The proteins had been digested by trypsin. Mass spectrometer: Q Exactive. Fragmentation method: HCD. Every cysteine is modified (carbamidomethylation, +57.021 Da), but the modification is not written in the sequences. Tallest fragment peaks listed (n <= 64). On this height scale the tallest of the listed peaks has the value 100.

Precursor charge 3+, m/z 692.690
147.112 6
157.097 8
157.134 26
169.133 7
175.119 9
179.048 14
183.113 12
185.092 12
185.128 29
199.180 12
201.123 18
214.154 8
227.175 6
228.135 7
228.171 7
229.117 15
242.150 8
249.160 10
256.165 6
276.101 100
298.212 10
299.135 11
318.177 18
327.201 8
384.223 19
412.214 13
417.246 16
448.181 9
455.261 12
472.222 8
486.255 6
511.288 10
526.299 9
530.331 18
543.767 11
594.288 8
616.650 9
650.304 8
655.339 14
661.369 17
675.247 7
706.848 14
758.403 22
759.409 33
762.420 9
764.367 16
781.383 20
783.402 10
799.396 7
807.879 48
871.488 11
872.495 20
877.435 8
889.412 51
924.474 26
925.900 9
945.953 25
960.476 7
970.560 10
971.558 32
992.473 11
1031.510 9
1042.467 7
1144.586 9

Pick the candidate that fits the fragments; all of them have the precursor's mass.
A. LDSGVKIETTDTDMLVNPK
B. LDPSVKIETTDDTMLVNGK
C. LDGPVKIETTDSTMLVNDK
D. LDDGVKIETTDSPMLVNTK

Best fit: B

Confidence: secure, 99%
Fragment assignments: 147.112: y1; 201.123: a2; 229.117: b2; 318.177: y3; 417.246: y4; 530.331: y5; 616.650: y17 3+; 661.369: y6; 762.420: y7; 877.435: y8; 924.474: y17 2+; 992.473: y9